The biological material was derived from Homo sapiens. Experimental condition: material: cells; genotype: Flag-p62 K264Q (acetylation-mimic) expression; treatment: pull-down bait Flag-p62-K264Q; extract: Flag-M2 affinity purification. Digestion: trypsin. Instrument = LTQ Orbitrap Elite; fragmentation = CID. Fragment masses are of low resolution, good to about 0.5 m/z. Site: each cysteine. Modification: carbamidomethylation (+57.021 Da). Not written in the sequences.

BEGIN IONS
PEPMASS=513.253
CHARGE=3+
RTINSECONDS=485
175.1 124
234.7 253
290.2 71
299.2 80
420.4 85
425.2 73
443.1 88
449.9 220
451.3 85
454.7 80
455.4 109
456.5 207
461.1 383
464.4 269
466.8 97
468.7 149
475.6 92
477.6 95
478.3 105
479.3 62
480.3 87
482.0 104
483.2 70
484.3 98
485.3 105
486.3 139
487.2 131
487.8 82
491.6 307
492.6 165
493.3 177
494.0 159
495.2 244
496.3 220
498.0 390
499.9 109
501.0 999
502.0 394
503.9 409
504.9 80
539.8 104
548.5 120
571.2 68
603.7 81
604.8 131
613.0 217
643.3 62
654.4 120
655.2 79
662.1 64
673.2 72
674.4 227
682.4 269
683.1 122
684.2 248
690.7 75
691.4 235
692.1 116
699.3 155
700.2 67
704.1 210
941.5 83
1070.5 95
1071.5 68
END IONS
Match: (fo)-EREQQIEEHRR, 85%
Molecular formula: C61H100N24O23; Monoisotopic mass: 1536.7393 Da; Intensity explained: 22%; Backbone bonds with an ion: 8 of 10; Protein: Drebrin (DBN1, Q16643)
Fragment assignments: 175.1 y1; 234.7 y3++; 299.2 y4++; 420.4 y6++; 425.2 b3-H2O; 443.1 b3; 451.3 y3-NH3; 461.1 y10+++; 484.3 y7++; 548.5 y8++; 571.2 b4; 613.0 y9++; 673.2 b10-H2O++; 690.7 y10++; 699.3 b5; 700.2 b5 iso1; 941.5 b7; 1070.5 b8; 1071.5 b8 iso1